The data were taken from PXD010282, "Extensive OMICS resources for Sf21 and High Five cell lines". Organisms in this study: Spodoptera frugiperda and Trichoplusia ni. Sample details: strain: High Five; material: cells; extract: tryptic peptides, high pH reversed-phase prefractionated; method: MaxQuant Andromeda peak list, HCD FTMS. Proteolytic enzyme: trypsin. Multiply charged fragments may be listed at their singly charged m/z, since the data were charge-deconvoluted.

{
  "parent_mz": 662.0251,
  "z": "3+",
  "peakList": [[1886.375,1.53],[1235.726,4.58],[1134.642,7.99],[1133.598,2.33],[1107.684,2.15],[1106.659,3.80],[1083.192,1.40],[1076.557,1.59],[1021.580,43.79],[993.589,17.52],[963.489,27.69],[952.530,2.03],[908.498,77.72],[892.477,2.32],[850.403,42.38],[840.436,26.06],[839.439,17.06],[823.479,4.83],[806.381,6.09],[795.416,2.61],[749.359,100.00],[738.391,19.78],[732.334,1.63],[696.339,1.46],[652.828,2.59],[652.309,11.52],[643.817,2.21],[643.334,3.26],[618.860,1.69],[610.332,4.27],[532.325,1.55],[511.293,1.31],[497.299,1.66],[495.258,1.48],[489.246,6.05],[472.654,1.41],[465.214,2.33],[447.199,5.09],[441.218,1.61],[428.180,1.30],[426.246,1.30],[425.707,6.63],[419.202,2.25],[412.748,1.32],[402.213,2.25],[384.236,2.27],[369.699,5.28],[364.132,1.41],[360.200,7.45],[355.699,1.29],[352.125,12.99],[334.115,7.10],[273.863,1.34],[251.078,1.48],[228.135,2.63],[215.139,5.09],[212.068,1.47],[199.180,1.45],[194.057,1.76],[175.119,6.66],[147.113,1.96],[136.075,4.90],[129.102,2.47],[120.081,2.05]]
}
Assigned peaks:
* 175.119 = y1+ +R
* 360.200 = y3+ +GQ
* 489.246 = y4+ +E
* 652.309 = y5+ +Y
* 749.359 = y6+ +P
* 850.403 = y7+ +T
* 425.707 = y7++
* 963.489 = y8+ +I
* 1133.598 = y10+ +GI
* 228.135 = b3+ +AGV
* 384.236 = b4+ +R
* 610.332 = b6+ +PE
* 738.391 = b7+ +Q
* 369.699 = b7++
* 426.246 = b8++ +I
* 908.498 = b9+ +G
* 1021.580 = b10+ +I
* 511.293 = b10++
* 732.334 = y6-NH3+
* 993.589 = a10+
* 215.139 = internal IT
* 136.075 = imm. Y
Interpretation: AGVRPEQIGIITPYEGQR
Match confidence: almost certain, 99%
Alternative assignments: none in contention
Modified residues: none
Elemental formula: C87H142N26O27
Theoretical neutral mass: 1983.0538 Da
Matched intensity: 72%
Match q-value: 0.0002
Measured neutral mass: 1983.053 Da
Stretches of unproven order: A1-V3, P5-E6, G16-Q17